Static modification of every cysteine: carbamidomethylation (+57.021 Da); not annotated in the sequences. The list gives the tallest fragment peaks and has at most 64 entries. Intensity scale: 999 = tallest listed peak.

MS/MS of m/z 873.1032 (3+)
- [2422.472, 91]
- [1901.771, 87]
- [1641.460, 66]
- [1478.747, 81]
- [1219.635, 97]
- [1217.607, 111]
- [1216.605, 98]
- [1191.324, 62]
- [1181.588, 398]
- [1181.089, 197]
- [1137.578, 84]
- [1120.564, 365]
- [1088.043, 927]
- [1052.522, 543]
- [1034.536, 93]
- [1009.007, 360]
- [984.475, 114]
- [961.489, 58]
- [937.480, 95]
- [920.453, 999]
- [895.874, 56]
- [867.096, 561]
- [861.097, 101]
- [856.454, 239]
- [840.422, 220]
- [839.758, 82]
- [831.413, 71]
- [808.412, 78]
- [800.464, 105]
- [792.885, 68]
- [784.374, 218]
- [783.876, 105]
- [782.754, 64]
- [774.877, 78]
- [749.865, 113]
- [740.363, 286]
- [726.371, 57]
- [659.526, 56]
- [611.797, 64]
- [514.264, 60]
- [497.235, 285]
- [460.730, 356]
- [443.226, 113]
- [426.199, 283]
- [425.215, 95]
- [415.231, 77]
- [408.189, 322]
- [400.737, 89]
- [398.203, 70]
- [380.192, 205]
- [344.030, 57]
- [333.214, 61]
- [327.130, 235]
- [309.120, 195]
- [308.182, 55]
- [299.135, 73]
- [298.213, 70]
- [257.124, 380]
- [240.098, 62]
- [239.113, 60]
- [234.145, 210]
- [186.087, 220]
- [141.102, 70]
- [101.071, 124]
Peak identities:
234.145	y2 +SK
333.214	y3 +V
920.453	y9
460.730	y9^2
1120.564	y11 +SL
1219.635	y12 +V
1478.747	y15 +TSA
808.412	y16^2 +H
1009.007	y21^2
1052.522	y22^2 +S
1088.043	y23^2 +A
1137.578	y24^2 +V
1181.089	y25^2 +S
1216.605	y26^2 +A
186.087	b2 +QG
257.124	b3 +A
443.226	b5 +SV
514.264	b6 +A
792.885	b18^2
856.454	y9-CH4SO
239.113	b3-H2O
240.098	b3-NH3
327.130	b4-NH3
425.215	b5-H2O
426.199	b5-NH3
497.235	b6-NH3
984.475	b12-H2O
611.797	b14-H2O^2
740.363	b17-H2O^2
783.876	b18-H2O^2
784.374	b18-NH3^2
840.422	b19-H2O^2
101.071	a1
415.231	a5
867.096	p-H2O^3
1181.588	y25^2 13C
Peptide call: QGASVASGSGTVHTSAVSLPSM(ox)NAAVSK
Reliability: 99%
Precursor mass error: +2.5 ppm
Matched intensity: 77%
Organism: Homo sapiens
Precursor neutral mass: 2616.288 Da
Order not fixed by the main ion series: Q1-G2, G8-V12, T14-A16, P20-A25, S27-K28

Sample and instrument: Organism(s): Homo sapiens. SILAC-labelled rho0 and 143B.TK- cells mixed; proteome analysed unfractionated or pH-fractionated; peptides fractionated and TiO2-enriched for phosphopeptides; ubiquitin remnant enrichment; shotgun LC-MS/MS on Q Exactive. The sample was digested using trypsin. MS2 fragmentation method: HCD.